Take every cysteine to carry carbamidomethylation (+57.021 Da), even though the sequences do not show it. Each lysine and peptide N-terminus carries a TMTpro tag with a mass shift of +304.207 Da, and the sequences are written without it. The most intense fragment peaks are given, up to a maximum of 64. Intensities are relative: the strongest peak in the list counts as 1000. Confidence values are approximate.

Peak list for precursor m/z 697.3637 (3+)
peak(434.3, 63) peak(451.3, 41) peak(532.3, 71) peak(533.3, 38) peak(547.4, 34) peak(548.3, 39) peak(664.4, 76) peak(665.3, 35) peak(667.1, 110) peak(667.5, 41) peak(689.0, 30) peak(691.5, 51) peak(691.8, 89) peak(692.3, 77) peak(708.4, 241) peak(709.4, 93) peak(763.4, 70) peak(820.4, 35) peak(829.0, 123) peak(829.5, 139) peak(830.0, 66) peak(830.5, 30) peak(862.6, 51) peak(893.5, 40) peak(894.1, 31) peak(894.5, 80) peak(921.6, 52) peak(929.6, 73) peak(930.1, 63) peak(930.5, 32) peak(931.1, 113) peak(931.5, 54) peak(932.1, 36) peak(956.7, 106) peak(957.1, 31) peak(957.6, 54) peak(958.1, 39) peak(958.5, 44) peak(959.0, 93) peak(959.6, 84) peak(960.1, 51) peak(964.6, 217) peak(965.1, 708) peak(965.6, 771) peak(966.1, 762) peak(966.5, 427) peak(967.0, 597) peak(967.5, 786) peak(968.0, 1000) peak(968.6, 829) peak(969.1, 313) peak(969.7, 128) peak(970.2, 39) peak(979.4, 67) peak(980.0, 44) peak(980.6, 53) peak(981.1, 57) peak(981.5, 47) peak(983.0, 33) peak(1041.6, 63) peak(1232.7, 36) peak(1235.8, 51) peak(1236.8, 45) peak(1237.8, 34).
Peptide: ENSQMFQGRPCK, high
Elemental formula: C76[13C]14H146N22[15N]4O26S2
Matched intensity: 9%
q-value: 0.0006
Neutral mass: 2089.069 Da
Order not fixed by the main ion series: S3-Q4, G8-R9, P10-C11
Fragment ions: 708.4 (y3); 829.0 (y11^2); 709.4 (y3 isotope); 894.5 (b5); 664.4 (y8^2); 763.4 (b4); 1041.6 (b6); 921.6 (y5); 451.3 (y1); 548.3 (b2)

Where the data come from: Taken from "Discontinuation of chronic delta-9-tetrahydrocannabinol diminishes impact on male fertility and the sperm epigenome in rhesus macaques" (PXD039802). Organism of origin: Macaca mulatta. Conditions of this sample: run type: fraction series; material: seminal fluid; mixed conditions: pre-THC, moderate THC, heavy THC and post-discontinuation samples plus pooled reference. Proteolytic enzyme: trypsin. What were the spectra measured on? Orbitrap Fusion. The fragment scans are low resolution (about ±0.5 m/z).